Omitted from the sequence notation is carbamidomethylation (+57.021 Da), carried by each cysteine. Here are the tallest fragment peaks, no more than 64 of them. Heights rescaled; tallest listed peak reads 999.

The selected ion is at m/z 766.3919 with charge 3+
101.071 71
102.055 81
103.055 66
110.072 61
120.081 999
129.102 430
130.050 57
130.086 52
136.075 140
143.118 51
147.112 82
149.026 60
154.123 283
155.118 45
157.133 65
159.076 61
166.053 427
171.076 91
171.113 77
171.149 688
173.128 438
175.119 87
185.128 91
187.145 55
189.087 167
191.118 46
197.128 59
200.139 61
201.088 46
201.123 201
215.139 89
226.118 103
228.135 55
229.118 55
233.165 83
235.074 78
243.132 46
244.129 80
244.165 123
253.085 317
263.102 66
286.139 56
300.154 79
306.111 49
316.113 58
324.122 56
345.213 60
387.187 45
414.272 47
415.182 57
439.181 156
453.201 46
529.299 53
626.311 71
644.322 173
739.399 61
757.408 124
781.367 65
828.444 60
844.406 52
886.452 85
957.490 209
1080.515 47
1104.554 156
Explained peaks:
ion	m/z
y1	166.053
y2	253.085
y3	324.122
y7	781.367
y10	1080.515
b2	171.113
b3	286.139
b4	387.187
b6	644.322
b7	757.408
b8	886.452
b9	957.490
b10	1104.554
y2-CH4SO	189.087
y2-H2O	235.074
y3-H2O	306.111
b6-H2O	626.311
b7-H2O	739.399
a2	143.118
internal-IAD	300.154
internal-KTLA	414.272
internal-ADLD	415.182
Imm-E	102.055
Imm-F	120.081
Candidate: LGDTKELEAFIADLDKTLASM[Oxidation] [very strong]
Calculated mass: 2296.1508 Da
Precursor error: +1.3 ppm
Protein: Regulator of cell cycle RGCC (RGCC, Q9H4X1)
Location: 117-137
Precursor neutral mass: 2296.154 Da

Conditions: The sample analysed here came from Homo sapiens. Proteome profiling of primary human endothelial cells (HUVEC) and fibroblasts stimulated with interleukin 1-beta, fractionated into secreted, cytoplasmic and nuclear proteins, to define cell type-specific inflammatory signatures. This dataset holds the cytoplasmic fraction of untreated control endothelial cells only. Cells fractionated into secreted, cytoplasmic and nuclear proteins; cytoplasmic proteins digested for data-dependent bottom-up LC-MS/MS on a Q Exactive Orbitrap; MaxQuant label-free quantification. Sample conditions: strain: HUVEC (primary human umbilical vein endothelial cells); material: endothelial cells; extract: cytoplasmic protein fraction; treatment: untreated control; method: Q Exactive, data-dependent acquisition, label-free. Ions fragmented via HCD.